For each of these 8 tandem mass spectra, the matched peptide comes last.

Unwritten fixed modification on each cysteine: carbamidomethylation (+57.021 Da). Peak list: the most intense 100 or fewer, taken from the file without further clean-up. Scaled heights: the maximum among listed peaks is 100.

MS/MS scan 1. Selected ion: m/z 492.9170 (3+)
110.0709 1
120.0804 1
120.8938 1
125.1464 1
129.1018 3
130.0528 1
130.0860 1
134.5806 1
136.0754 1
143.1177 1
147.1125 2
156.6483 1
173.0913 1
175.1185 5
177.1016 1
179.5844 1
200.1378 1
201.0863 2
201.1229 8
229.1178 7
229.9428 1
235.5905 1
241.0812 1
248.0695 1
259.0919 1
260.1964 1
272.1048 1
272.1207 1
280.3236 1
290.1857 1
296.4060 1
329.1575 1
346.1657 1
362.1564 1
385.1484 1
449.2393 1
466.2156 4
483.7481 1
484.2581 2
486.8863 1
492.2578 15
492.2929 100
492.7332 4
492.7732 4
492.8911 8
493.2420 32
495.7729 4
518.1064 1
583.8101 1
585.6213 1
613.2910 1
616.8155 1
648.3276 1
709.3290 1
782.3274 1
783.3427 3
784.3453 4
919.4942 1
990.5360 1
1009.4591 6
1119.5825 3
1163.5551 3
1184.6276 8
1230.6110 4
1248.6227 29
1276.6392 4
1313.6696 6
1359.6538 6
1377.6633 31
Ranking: {"VEEEAAQKNM[+15.9949]ALK": 0.99}
Calculated mass: 1475.7290 Da; Mass error: +0.1 ppm; Share of listed intensity explained: 35%; Measured neutral mass: 1475.729 Da; Residues whose order the peaks leave open: A6-A11
Peaks accounted for:
147.1125  y1
260.1964  y2
919.4942  y8
990.5360  y9
495.7729  y9++
1119.5825  y10
1248.6227  y11
1377.6633  y12
229.1178  b2
129.1018  y1-H2O
130.0860  y1-NH3
1184.6276  y11-CH4SO
1230.6110  y11-H2O
1313.6696  y12-CH4SO
1359.6538  y12-H2O
201.1229  a2
173.0913  int EA-CO
201.0863  int EA
241.0812  int EE-H2O
259.0919  int EE

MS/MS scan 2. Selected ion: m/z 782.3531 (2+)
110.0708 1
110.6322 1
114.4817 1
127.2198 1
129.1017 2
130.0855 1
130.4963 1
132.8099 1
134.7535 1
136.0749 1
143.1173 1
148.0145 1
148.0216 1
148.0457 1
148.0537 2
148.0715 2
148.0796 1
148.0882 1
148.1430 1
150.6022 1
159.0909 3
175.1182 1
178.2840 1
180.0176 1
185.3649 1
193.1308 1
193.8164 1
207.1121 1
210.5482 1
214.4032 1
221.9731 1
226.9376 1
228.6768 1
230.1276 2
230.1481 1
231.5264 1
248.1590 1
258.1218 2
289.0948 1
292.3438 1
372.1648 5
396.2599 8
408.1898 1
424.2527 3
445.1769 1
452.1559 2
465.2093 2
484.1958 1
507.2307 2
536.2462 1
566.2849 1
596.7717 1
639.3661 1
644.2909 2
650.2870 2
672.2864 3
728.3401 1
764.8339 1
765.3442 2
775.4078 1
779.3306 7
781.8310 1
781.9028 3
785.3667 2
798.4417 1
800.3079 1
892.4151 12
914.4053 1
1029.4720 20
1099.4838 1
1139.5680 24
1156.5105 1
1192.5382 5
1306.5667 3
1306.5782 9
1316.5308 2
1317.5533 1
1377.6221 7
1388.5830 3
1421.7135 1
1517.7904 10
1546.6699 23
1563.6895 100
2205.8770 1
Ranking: {"WANYHLENAGCTK": 0.99}
Calculated mass: 1562.6936 Da; Mass error: -1.3 ppm; Share of listed intensity explained: 64%; Measured neutral mass: 1562.692 Da; Residues whose order the peaks leave open: T12-K13
Peaks accounted for:
248.1590  y2
408.1898  y3
465.2093  y4
536.2462  y5
650.2870  y6
779.3306  y7
892.4151  y8
1029.4720  y9
1192.5382  y10
596.7717  y10++
1306.5782  y11
1377.6221  y12
258.1218  b2
372.1648  b3
672.2864  b5
785.3667  b6
914.4053  b7
1099.4838  b9
1156.5105  b10
1316.5308  b11
129.1017  y1-H2O
130.0855  y1-NH3
230.1481  y2-H2O
230.1276  a2
644.2909  a5
1563.6895  prec
289.0948  int AGC
110.0708  imm. H
136.0749  imm. Y
159.0909  imm. W

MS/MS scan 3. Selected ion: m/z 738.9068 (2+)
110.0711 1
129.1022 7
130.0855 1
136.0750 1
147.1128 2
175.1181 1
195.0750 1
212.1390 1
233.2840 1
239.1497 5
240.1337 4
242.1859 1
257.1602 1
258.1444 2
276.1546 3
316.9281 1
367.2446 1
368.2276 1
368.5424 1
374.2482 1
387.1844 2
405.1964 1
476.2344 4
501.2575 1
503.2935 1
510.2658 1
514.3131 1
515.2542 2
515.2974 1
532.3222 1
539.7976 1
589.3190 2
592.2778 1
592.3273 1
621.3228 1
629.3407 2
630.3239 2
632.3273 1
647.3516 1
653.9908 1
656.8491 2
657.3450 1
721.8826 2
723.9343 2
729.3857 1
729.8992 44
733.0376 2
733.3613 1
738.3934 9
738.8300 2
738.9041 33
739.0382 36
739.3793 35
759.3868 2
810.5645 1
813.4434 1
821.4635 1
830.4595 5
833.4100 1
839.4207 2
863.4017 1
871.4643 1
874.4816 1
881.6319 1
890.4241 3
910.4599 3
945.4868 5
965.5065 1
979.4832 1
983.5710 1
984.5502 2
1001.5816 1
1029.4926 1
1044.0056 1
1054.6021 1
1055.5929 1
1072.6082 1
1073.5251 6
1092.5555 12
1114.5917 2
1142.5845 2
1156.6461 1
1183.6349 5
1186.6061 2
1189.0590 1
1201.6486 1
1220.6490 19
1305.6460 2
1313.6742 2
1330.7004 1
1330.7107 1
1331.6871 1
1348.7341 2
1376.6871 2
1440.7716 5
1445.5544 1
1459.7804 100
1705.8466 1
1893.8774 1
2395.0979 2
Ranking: {"QKKFDQLLAEEK": 0.99}
Calculated mass: 1475.7984 Da; Mass error: +0.4 ppm; Share of listed intensity explained: 43%; Measured neutral mass: 1475.799 Da; Residues whose order the peaks leave open: Q6-L7
Peaks accounted for:
147.1128  y1
276.1546  y2
405.1964  y3
476.2344  y4
589.3190  y5
830.4595  y7
945.4868  y8
1092.5555  y9
1220.6490  y10
1348.7341  y11
257.1602  b2
532.3222  b4
647.3516  b5
1001.5816  b8
1072.6082  b9
1201.6486  b10
1330.7004  b11
129.1022  y1-H2O
130.0855  y1-NH3
258.1444  y2-H2O
387.1844  y3-H2O
239.1497  b2-H2O
240.1337  b2-NH3
367.2446  b3-H2O
368.2276  b3-NH3
514.3131  b4-H2O
515.2974  b4-NH3
629.3407  b5-H2O
630.3239  b5-NH3
871.4643  b7-NH3
983.5710  b8-H2O
984.5502  b8-NH3
1054.6021  b9-H2O
1055.5929  b9-NH3
1183.6349  b10-H2O
592.3273  b10-H2O++
1313.6742  b11-NH3
656.8491  b11-H2O++
729.8992  prec-H2O++
738.9041  prec++
657.3450  b11-H2O++ isotope

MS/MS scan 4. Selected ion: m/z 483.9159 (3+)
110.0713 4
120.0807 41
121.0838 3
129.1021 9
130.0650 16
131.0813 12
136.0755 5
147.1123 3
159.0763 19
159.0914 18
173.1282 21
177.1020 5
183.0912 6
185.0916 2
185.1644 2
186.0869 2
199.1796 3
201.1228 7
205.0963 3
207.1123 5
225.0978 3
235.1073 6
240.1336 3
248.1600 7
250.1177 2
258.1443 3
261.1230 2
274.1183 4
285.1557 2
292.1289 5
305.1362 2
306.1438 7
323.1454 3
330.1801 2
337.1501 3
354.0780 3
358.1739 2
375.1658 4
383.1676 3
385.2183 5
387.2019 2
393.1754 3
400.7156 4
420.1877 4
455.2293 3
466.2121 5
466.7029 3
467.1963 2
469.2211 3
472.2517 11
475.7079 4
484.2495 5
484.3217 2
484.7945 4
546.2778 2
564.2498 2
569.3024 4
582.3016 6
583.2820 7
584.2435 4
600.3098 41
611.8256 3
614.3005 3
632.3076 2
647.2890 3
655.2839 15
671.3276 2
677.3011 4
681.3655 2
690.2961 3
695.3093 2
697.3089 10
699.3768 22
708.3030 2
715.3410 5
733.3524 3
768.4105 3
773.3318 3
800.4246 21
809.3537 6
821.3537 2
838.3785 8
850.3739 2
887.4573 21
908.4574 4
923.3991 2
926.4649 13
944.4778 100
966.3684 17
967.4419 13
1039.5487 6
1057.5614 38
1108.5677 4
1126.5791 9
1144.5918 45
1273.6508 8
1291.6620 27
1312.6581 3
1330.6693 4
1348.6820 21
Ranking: {"TGFSLGSTVQSHTK": 0.99}
Calculated mass: 1448.7260 Da; Mass error: -0.1 ppm; Share of listed intensity explained: 71%; Measured neutral mass: 1448.726 Da; Residues whose order the peaks leave open: none
Peaks accounted for:
147.1123  y1
248.1600  y2
385.2183  y3
472.2517  y4
600.3098  y5
699.3768  y6
800.4246  y7
400.7156  y7++
887.4573  y8
944.4778  y9
1057.5614  y10
1144.5918  y11
1291.6620  y12
1348.6820  y13
159.0763  b2
306.1438  b3
393.1754  b4
129.1021  y1-H2O
582.3016  y5-H2O
583.2820  y5-NH3
681.3655  y6-H2O
926.4649  y9-H2O
1039.5487  y10-H2O
1126.5791  y11-H2O
1273.6508  y12-H2O
1330.6693  y13-H2O
375.1658  b4-H2O
632.3076  b7-H2O
733.3524  b8-H2O
131.0813  a2
173.1282  int SL-CO
177.1020  int GF-CO
201.1228  int SL
205.0963  int GF
207.1123  int FS-CO
225.0978  int SH
235.1073  int FS
240.1336  int SLG-H2O
258.1443  int SLG
274.1183  int GFS-H2O
292.1289  int GFS
110.0713  imm. H
120.0807  imm. F
121.0838  imm. F isotope

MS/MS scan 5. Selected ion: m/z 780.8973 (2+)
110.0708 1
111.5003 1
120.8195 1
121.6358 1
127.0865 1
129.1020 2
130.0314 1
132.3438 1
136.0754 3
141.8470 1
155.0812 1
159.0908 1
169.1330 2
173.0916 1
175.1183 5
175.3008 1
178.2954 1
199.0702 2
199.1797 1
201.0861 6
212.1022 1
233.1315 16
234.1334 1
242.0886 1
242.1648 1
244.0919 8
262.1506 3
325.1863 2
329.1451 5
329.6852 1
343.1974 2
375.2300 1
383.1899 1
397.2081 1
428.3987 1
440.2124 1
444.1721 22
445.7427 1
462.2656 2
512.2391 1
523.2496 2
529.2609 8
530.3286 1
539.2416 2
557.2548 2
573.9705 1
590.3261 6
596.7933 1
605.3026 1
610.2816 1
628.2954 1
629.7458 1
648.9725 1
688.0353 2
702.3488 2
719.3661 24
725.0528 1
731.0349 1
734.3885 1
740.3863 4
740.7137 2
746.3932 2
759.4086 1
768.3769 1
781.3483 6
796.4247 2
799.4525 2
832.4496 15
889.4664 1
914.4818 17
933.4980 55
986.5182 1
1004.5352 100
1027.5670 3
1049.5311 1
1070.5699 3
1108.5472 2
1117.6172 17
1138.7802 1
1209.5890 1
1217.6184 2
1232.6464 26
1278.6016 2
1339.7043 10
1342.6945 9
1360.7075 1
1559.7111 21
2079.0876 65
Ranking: {"AEQDIATLEQSISR": 0.99}
Calculated mass: 1559.7791 Da; Mass error: +0.6 ppm; Share of listed intensity explained: 60%; Measured neutral mass: 1559.780 Da; Residues whose order the peaks leave open: A1-E2
Peaks accounted for:
175.1183  y1
262.1506  y2
375.2300  y3
462.2656  y4
590.3261  y5
719.3661  y6
832.4496  y7
933.4980  y8
1004.5352  y9
1117.6172  y10
1232.6464  y11
1360.7075  y12
201.0861  b2
329.1451  b3
444.1721  b4
557.2548  b5
628.2954  b6
986.5182  y9-H2O
1342.6945  y12-H2O
539.2416  b5-H2O
610.2816  b6-H2O
173.0916  a2
529.2609  a5
244.0919  int QD

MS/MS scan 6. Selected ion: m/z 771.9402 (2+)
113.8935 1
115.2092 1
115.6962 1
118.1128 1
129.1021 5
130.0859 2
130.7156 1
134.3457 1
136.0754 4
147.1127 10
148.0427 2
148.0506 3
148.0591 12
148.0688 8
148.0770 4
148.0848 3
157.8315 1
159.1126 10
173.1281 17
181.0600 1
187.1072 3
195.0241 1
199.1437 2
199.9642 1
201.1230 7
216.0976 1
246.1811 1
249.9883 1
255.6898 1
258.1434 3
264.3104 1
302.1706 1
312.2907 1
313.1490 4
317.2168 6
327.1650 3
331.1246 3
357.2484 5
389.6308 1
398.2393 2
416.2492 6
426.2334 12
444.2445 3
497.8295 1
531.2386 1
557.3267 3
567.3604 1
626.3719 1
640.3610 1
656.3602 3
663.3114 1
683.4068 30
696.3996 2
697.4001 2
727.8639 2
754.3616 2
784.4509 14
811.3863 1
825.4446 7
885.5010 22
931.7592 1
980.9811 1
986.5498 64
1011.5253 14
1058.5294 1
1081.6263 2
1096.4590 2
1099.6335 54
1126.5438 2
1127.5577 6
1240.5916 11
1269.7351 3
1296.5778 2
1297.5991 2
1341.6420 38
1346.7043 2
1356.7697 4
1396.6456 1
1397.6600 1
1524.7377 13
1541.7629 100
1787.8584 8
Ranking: {"SVSGLLTTTPQTPIK": 0.99}
Calculated mass: 1541.8665 Da; Mass error: -0.4 ppm; Share of listed intensity explained: 45%; Measured neutral mass: 1541.866 Da; Residues whose order the peaks leave open: S1-V2, G4-L5, P10-T12, P13-I14
Peaks accounted for:
147.1127  y1
357.2484  y3
683.4068  y6
784.4509  y7
885.5010  y8
986.5498  y9
1099.6335  y10
1269.7351  y12
1356.7697  y13
187.1072  b2
444.2445  b5
557.3267  b6
129.1021  y1-H2O
130.0859  y1-NH3
1081.6263  y10-H2O
626.3719  y12-H2O++
313.1490  b4-H2O
426.2334  b5-H2O
640.3610  b7-H2O
159.1126  a2
416.2492  a5
258.1434  int SGL
327.1650  int TPQ

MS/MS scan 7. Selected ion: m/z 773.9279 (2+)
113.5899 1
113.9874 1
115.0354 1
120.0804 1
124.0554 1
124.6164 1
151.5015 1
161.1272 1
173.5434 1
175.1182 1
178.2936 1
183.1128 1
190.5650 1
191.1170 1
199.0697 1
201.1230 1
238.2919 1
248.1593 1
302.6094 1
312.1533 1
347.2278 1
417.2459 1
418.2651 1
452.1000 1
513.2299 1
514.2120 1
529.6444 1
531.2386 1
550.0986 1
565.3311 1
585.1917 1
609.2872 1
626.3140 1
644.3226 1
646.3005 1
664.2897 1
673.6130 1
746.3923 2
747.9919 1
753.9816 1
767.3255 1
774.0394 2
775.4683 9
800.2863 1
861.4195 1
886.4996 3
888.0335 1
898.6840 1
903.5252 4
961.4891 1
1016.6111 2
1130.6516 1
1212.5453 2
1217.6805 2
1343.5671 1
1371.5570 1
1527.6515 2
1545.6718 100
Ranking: {"LSESNIQPIFAVTK": 0.90}
Calculated mass: 1545.8403 Da; Mass error: +0.6 ppm; Share of listed intensity explained: 11%; Measured neutral mass: 1545.841 Da; Residues whose order the peaks leave open: L1-S2, Q7-I9, T13-K14
Peaks accounted for:
248.1593  y2
347.2278  y3
418.2651  y4
565.3311  y5
903.5252  y8
1016.6111  y9
1130.6516  y10
1217.6805  y11
201.1230  b2
531.2386  b5
644.3226  b6
886.4996  y8-NH3
183.1128  b2-H2O
312.1533  b3-H2O
513.2299  b5-H2O
514.2120  b5-NH3
626.3140  b6-H2O
120.0804  imm. F

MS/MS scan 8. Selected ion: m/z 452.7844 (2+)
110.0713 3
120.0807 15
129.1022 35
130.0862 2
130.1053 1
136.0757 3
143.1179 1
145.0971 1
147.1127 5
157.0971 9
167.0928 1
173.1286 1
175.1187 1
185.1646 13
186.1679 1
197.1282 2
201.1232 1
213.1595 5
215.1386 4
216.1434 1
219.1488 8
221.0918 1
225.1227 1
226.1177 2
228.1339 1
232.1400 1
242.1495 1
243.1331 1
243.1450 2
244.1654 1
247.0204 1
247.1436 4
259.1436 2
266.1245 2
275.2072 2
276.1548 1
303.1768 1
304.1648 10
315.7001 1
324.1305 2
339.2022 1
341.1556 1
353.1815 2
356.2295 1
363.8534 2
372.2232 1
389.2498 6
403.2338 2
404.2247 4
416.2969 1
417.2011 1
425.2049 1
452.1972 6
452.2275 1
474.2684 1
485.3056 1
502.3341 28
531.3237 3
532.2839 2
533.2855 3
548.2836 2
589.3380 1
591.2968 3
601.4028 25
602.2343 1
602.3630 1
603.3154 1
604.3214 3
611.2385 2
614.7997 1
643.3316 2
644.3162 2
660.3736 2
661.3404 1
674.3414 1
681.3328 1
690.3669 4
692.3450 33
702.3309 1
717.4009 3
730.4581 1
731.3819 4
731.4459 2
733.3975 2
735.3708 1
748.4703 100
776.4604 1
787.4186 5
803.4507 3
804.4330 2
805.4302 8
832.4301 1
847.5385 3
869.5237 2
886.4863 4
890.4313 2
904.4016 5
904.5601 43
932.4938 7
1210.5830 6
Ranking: {"GVFVLNKK": 0.98}
Calculated mass: 903.5542 Da; Mass error: +0.1 ppm; Share of listed intensity explained: 64%; Measured neutral mass: 903.554 Da; Residues whose order the peaks leave open: none
Peaks accounted for:
147.1127  y1
275.2072  y2
389.2498  y3
502.3341  y4
601.4028  y5
748.4703  y6
847.5385  y7
157.0971  b2
304.1648  b3
403.2338  b4
130.0862  y1-NH3
372.2232  y3-NH3
485.3056  y4-NH3
731.4459  y6-NH3
129.1022  a2
904.5601  prec
185.1646  int VL-CO
213.1595  int VL
219.1488  int VF-CO
228.1339  int LN
243.1450  int NK
247.1436  int VF
356.2295  int LNK
474.2684  int FVLN
120.0807  imm. F
130.1053  a2 isotope
186.1679  int VL-CO isotope

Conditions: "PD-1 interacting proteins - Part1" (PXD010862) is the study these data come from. The sample was sourced from Mus musculus. Short-term expanded CD4+ T cells were lysed in n-dodecyl-β-maltoside buffer. Affinity purification was on Strep-Tactin beads with D-biotin elution, then tryptic digestion. Analysis was on an Orbitrap Fusion Lumos using DDA HCD for the spectral library and SWATH-MS for quantification. Enzymatic digestion was performed using trypsin. Recorded on Orbitrap Fusion Lumos. Peaks come from MaxQuant's processed lists, in which most multiply charged fragments are given as 1+.